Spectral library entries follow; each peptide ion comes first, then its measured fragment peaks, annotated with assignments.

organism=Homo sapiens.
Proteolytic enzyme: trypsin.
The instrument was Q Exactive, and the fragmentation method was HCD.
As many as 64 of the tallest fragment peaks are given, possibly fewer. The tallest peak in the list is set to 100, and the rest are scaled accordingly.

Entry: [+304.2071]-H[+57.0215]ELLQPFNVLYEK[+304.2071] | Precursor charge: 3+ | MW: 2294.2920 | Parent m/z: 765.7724
|| m/z || Intensity || annotation ||
|| 1069.627 || 4 || y6 ||
|| 982.565 || 53 || b5 ||
|| 955.579 || 7 || y5 ||
|| 954.571 || 6 || a5 ||
|| 871.533 || 9 ||  ||
|| 856.511 || 33 || y4 ||
|| 854.507 || 45 || b4 ||
|| 853.509 || 3 ||  ||
|| 826.512 || 8 || a4 ||
|| 743.426 || 60 || y3 ||
|| 741.422 || 52 || b3 ||
|| 713.427 || 8 || a3 ||
|| 670.868 || 5 || b8++ ||
|| 628.339 || 62 || b2 ||
|| 613.846 || 4 || b7++ ||
|| 600.344 || 9 || a2 ||
|| 599.850 || 4 || y7-H2O++ ||
|| 580.363 || 44 || y2 ||
|| 562.353 || 8 || y2-H2O ||
|| 540.315 || 7 || b6++ ||
|| 526.303 || 5 ||  ||
|| 499.295 || 26 || b1 ||
|| 491.786 || 60 || b5++ ||
|| 482.781 || 6 || b5-H2O++ ||
|| 477.789 || 10 ||  ||
|| 471.300 || 16 || a1 ||
|| 469.220 || 3 ||  ||
|| 458.240 || 20 || PFNV internal ||
|| 451.320 || 56 || y1 ||
|| 436.270 || 16 ||  ||
|| 430.246 || 10 ||  ||
|| 427.757 || 47 || b4++ ||
|| 425.182 || 3 ||  ||
|| 413.759 || 10 ||  ||
|| 388.288 || 7 ||  ||
|| 371.215 || 95 || b3++ ||
|| 370.713 || 6 ||  ||
|| 361.188 || 4 || FNV internal ||
|| 359.172 || 60 || PFN internal ||
|| 357.217 || 34 ||  ||
|| 348.211 || 4 ||  ||
|| 331.176 || 8 ||  ||
|| 314.672 || 100 || b2++ ||
|| 314.171 || 5 ||  ||
|| 314.150 || 5 ||  ||
|| 305.214 || 15 || whole tag ||
|| 300.675 || 16 ||  ||
|| 262.119 || 10 || FN internal ||
|| 250.151 || 85 || b1++ ||
|| 249.650 || 4 ||  ||
|| 249.160 || 6 ||  ||
|| 245.129 || 27 || PF internal ||
|| 236.154 || 18 ||  ||
|| 233.180 || 7 ||  ||
|| 230.170 || 14 ||  ||
|| 217.134 || 34 || PF-CO internal ||
|| 214.119 || 7 || NV internal ||
|| 209.092 || 3 ||  ||
|| 186.124 || 10 || NV-CO internal ||
|| 175.119 || 5 ||  ||
|| 167.093 || 14 ||  ||
|| 136.076 || 19 || Y immonium ||
|| 120.081 || 15 || F immonium ||
|| 101.071 || 11 || Q immonium ||
//
ID confidence: 90%

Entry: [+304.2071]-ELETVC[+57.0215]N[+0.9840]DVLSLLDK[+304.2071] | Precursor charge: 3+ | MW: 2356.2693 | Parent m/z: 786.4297
|| m/z || Intensity || annotation ||
|| 1365.651 || 5 || b9 ||
|| 1266.584 || 33 || b8 ||
|| 1036.530 || 19 || b6 ||
|| 1008.540 || 5 || a6 ||
|| 992.630 || 10 || y6 ||
|| 945.521 || 5 ||  ||
|| 879.547 || 33 || y5 ||
|| 876.499 || 91 || b5 ||
|| 858.488 || 40 || b5-H2O ||
|| 848.504 || 17 || a5 ||
|| 832.472 || 7 ||  ||
|| 792.514 || 17 || y4 ||
|| 777.431 || 92 || b4 ||
|| 776.428 || 5 ||  ||
|| 759.420 || 49 || b4-H2O ||
|| 749.436 || 8 || a4 ||
|| 733.399 || 9 ||  ||
|| 712.397 || 5 ||  ||
|| 679.430 || 67 || y3 ||
|| 676.383 || 68 || b3 ||
|| 648.388 || 8 || a3 ||
|| 586.247 || 5 ||  ||
|| 566.347 || 97 || y2 ||
|| 565.344 || 5 ||  ||
|| 547.341 || 30 || b2 ||
|| 519.346 || 5 || a2 ||
|| 490.160 || 20 || VC[+57.0215]N[+0.9840]D internal ||
|| 468.278 || 15 ||  ||
|| 462.165 || 12 ||  ||
|| 455.734 || 5 ||  ||
|| 451.320 || 77 || y1 ||
|| 444.155 || 10 ||  ||
|| 434.257 || 43 || b1 ||
|| 429.748 || 12 ||  ||
|| 415.751 || 5 ||  ||
|| 406.262 || 6 || a1 ||
|| 392.075 || 44 ||  ||
|| 391.091 || 100 || C[+57.0215]N[+0.9840]D internal ||
|| 389.219 || 6 ||  ||
|| 388.288 || 8 ||  ||
|| 380.214 || 12 ||  ||
|| 374.065 || 7 ||  ||
|| 373.081 || 11 ||  ||
|| 330.129 || 8 || N[+0.9840]DV internal ||
|| 305.214 || 18 || whole tag ||
|| 302.134 || 5 ||  ||
|| 300.082 || 5 ||  ||
|| 296.196 || 5 ||  ||
|| 282.181 || 7 ||  ||
|| 276.065 || 6 || C[+57.0215]N[+0.9840] internal ||
|| 260.106 || 5 || VC[+57.0215] internal ||
|| 233.180 || 10 ||  ||
|| 232.177 || 5 ||  ||
|| 231.061 || 12 || N[+0.9840]D internal ||
|| 230.170 || 12 ||  ||
|| 230.059 || 8 ||  ||
|| 213.160 || 5 || VL internal ||
|| 201.123 || 18 || TV internal ||
|| 199.180 || 5 ||  ||
|| 185.165 || 6 || VL-CO internal ||
|| 185.056 || 8 ||  ||
|| 173.128 || 19 || TV-CO internal ||
|| 136.076 || 5 ||  ||
|| 102.055 || 6 || E immonium ||
//
ID confidence: 95%